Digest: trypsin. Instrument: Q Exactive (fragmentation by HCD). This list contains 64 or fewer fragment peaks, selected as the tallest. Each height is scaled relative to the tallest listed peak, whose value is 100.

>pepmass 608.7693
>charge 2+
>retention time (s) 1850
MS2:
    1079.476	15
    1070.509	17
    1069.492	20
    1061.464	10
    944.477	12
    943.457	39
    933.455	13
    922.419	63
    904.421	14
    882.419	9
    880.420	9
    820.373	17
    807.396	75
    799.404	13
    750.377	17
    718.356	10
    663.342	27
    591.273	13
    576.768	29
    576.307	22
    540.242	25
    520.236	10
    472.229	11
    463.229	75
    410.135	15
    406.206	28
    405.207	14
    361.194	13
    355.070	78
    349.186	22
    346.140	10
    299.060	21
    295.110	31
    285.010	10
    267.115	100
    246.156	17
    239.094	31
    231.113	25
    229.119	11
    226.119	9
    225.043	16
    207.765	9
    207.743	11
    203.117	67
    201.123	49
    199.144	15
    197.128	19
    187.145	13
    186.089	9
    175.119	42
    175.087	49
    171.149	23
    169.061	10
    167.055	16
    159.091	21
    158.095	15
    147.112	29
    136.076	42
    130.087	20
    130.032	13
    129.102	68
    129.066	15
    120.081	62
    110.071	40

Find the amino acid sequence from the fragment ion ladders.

At charge 2+, a precursor m/z of 608.7693 gives a neutral mass of 1215.524 Da.

y ladder as read from the C-terminus, with water plus a proton (19.018) as the base:
y1 147.112: +128.094 = K
y 349.186: +202.074 = a gap that fits A + M, or D + S (order open)
y 406.206: +57.020 = G
y 463.229: +57.023 = G
y 576.307: +113.078 = L/I
y 663.342: +87.035 = S
y 750.377: +87.035 = S
y 807.396: +57.019 = G
y 922.419: +115.023 = D
y 1069.492: +147.073 = F
Remaining mass between the last y ion and MH+: 147.04 = M(+15.99)

Reading the b ions from the N-terminus, with a proton (1.007) as the start:
b2 295.110: +294.103 = a gap that fits F + M(+15.99), or M + Y (order open)
b3 410.135: +115.025 = D

From these steps alone: M(ox)FDGSSLGG[202.074]K. I and L are not distinguished.

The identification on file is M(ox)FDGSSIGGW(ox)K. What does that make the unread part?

The gap of 202.074 is W(ox), calculated 202.074.
Total: 1215.523 Da calculated, 1215.524 Da from the precursor.

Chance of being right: 0.90
Matched peaks: {"imm F": 120.081, "y1-18": 129.102, "y1-17": 130.087, "y1": 147.112, "imm W": 159.091, "b2-64": 231.113, "a2": 267.115, "b2": 295.110, "b3-64": 346.140, "y2": 349.186, "y3": 406.206, "b3": 410.135, "y4": 463.229, "y5": 576.307, "prec-64^2+": 576.768, "y6": 663.342, "y7": 750.377, "y8": 807.396, "y9-18": 904.421, "y9": 922.419, "y10": 1069.492}